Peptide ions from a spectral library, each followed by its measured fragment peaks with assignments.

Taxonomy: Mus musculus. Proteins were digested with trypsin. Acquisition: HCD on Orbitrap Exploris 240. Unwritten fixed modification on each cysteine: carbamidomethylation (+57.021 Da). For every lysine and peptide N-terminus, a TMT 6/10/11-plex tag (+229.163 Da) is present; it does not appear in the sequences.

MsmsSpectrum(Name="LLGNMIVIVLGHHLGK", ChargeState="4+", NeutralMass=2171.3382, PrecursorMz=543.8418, mass_to_charge=np.array([110.071, 116.788, 120.080, 168.320, 173.128, 175.270, 183.149, 185.164, 199.179, 213.159, 220.187, 222.368, 227.598, 229.118, 230.169, 247.129, 275.125, 286.410, 302.280, 308.171, 342.223, 343.253, 344.145, 376.275, 379.243, 407.239, 410.755, 421.745, 433.297, 439.263, 445.227, 456.337, 473.329, 491.301, 495.804, 511.656, 513.359, 517.281, 526.354, 546.380, 555.335, 590.370, 593.374, 599.408, 601.881, 627.401, 630.364, 651.414, 657.382, 683.439, 703.451, 730.448, 743.448, 758.442, 762.431, 835.552, 854.493, 871.523, 877.520, 970.583, 1229.907, 1248.665, 1546.369, 1853.897]), I=np.array([282, 48, 56, 49, 49, 46, 50, 212, 54, 186, 45, 48, 111, 63, 162, 61, 50, 56, 50, 85, 105, 83, 61, 859, 52, 55, 48, 101, 505, 70, 56, 86, 128, 205, 118, 45, 141, 448, 155, 475, 53, 181, 64, 99, 248, 999, 622, 215, 90, 415, 80, 214, 504, 687, 53, 51, 59, 234, 88, 64, 48, 58, 58, 52]), label=["H immonium", "", "", "", "", "", "", "int(IV-CO)", "", "int(IV)", "", "", "", "", "tag ion", "int(HH-CO)", "int(HH)", "", "", "int(LGH)", "y4²⁺", "b1", "", "y1", "", "int(VLGH)", "y5²⁺", "", "y2", "y6²⁺", "int(LGHH)", "b2", "", "", "y7²⁺", "", "b3", "", "", "y3", "", "", "y9-NH3²⁺", "a4", "y9²⁺", "b4", "", "y10²⁺", "", "y4", "", "a5", "", "b5", "", "", "b6-NH3", "b6", "y6", "", "", "", "", ""])
Conf.: almost certain, 99%

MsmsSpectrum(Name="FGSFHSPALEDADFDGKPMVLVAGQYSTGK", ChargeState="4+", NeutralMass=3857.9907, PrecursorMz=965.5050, mass_to_charge=np.array([110.071, 136.075, 169.097, 186.087, 229.100, 230.169, 256.129, 282.181, 328.168, 376.275, 403.213, 411.223, 415.286, 432.731, 433.297, 437.723, 446.728, 480.249, 495.255, 521.292, 521.768, 526.250, 530.773, 534.344, 573.318, 587.315, 621.376, 640.365, 651.837, 668.359, 700.345, 709.349, 742.448, 744.868, 760.715, 777.423, 784.439, 792.408, 802.381, 805.418, 831.076, 836.746, 855.531, 863.445, 864.454, 869.768, 870.102, 892.450, 895.470, 912.497, 933.929, 952.493, 969.518, 997.577, 1040.556, 1139.625, 1140.556, 1252.708, 1254.613, 1304.148, 1360.692, 1388.688, 1417.693, 1579.869]), I=np.array([497, 152, 166, 96, 83, 467, 80, 92, 124, 187, 247, 77, 109, 101, 517, 119, 467, 108, 145, 132, 85, 98, 513, 495, 96, 177, 999, 140, 197, 574, 106, 298, 86, 112, 230, 183, 683, 86, 249, 533, 78, 92, 81, 101, 215, 113, 210, 682, 81, 119, 95, 75, 494, 113, 442, 141, 205, 105, 77, 95, 114, 79, 80, 103]), label=["H immonium", "Y immonium", "int(PA)", "int(GQ)", "int(PM)", "tag ion", "int(SPA)", "int(PAL)", "int(PMV)", "y1", "b5²⁺", "int(PALE)", "y2-H2O", "", "y2", "b6-H2O²⁺", "b6²⁺", "", "b7²⁺", "b3", "b8-H2O²⁺", "int(PALED)", "b8²⁺", "y3", "", "b9²⁺", "y4", "a4", "b10²⁺", "b4", "b11-H2O²⁺", "b11²⁺", "", "b12²⁺", "b17³⁺", "a5", "y5", "", "b13²⁺", "b5", "", "b19³⁺", "", "", "a6", "b20³⁺", "b20³⁺ iso1", "b6", "y6-NH3", "y6", "", "y7-NH3", "y7", "y15²⁺", "y8", "y9", "", "y10", "b19²⁺", "b20²⁺", "b21²⁺", "", "b11", "y13"])
Conf.: almost certain, 99%

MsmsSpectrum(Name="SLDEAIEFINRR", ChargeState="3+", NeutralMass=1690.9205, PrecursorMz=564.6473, mass_to_charge=np.array([110.071, 112.087, 120.081, 136.076, 171.113, 173.128, 175.119, 181.097, 183.149, 199.108, 211.144, 215.139, 230.170, 233.165, 235.119, 248.180, 265.678, 313.714, 335.672, 353.211, 362.239, 376.276, 392.715, 402.256, 428.237, 430.286, 433.297, 447.313, 473.256, 473.328, 475.344, 489.360, 490.274, 498.272, 509.794, 515.338, 529.319, 530.350, 541.320, 545.313, 574.314, 576.393, 607.323, 626.417, 644.382, 646.359, 670.335, 674.356, 688.389, 705.415, 717.399, 723.471, 745.393, 749.403, 767.403, 767.905, 768.411, 774.425, 814.378, 817.431, 834.459, 858.478, 930.515, 987.520]), I=np.array([434, 81, 999, 218, 91, 88, 351, 65, 74, 103, 56, 77, 316, 186, 81, 82, 54, 67, 100, 169, 102, 544, 54, 56, 86, 49, 158, 54, 178, 98, 97, 204, 101, 128, 93, 81, 107, 157, 91, 349, 179, 71, 61, 74, 76, 58, 57, 495, 182, 65, 77, 288, 524, 114, 95, 151, 226, 56, 211, 235, 60, 160, 80, 105]), label=["", "R-NH3 immonium", "F immonium", "", "", "", "y1", "", "", "", "", "", "tag ion", "", "", "", "", "", "", "y5²⁺", "", "", "", "", "y3-NH3", "b2", "", "", "", "", "", "", "", "", "y8²⁺", "", "", "", "y4-NH3", "b3", "y9²⁺", "", "", "", "", "a4", "", "b4", "y5-NH3", "y5", "a5", "", "b5", "", "", "", "", "", "", "y6-NH3", "y6", "b6", "y7-NH3", "b7"])
Conf.: almost certain, 99%

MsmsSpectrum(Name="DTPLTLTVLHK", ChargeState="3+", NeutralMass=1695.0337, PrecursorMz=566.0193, mass_to_charge=np.array([110.071, 120.081, 136.076, 156.077, 159.092, 173.128, 175.119, 183.149, 187.144, 197.128, 201.123, 215.139, 229.100, 230.170, 241.082, 251.150, 257.096, 257.171, 258.155, 259.092, 272.152, 298.176, 304.162, 313.713, 331.168, 345.197, 370.213, 376.276, 379.218, 386.138, 387.709, 400.294, 426.755, 446.245, 457.338, 477.279, 486.283, 487.308, 499.270, 504.334, 513.334, 574.303, 617.419, 626.418, 628.385, 656.381, 684.353, 687.386, 701.403, 701.736, 713.400, 725.486, 729.435, 739.418, 757.429, 816.430, 826.536, 852.503, 870.515, 885.452, 927.532, 953.550, 971.561, 1052.617]), I=np.array([508, 174, 92, 71, 58, 72, 133, 66, 66, 99, 54, 77, 124, 449, 87, 56, 70, 454, 121, 93, 68, 97, 54, 121, 128, 80, 77, 999, 128, 121, 46, 57, 55, 263, 53, 103, 55, 96, 44, 285, 818, 101, 114, 402, 77, 478, 63, 60, 55, 79, 73, 138, 62, 296, 535, 74, 130, 55, 157, 48, 60, 248, 153, 63]), label=["H immonium", "", "", "", "", "int(TV-CO)", "", "", "int(LT-CO)", "int(LT-H2O)", "int(TV)", "int(LT)", "", "tag ion", "", "int(LH)", "", "y2²⁺", "", "", "", "", "", "y3²⁺", "", "b1", "", "y1", "", "", "", "", "", "b2", "", "", "", "", "", "", "y2", "", "", "y3", "a4", "b4", "", "", "", "", "", "y4", "a5", "b5-H2O", "b5", "", "y5", "b6-H2O", "b6", "", "", "b7-H2O", "b7", "b8-H2O"])
Conf.: almost certain, 99%